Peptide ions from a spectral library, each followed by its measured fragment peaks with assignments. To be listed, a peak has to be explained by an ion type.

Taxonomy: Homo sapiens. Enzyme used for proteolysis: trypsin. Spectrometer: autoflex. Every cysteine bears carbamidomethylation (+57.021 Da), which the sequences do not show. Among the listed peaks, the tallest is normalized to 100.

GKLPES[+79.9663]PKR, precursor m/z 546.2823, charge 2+
281.196, 12 (b3-18)
299.206, 17 (b3)
348.195, 7 (y6-98(2+))
397.182, 9 (y6(2+))
400.262, 11 (y3)
404.737, 7 (y7-98(2+))
453.724, 6 (y7(2+))
468.783, 2 (y8-98(2+))
469.285, 5 (y4-98)
497.299, 42 (parent-98(2+))
517.777, 3 (y8(2+))
598.324, 11 (y5-98)
692.295, 2 (b6)
695.379, 80 (y6-98)
696.307, 6 (y5)
776.333, 2 (y6-17)
793.357, 100 (y6)
808.463, 14 (y7-98)
906.440, 20 (y7)
Match probability: 0.99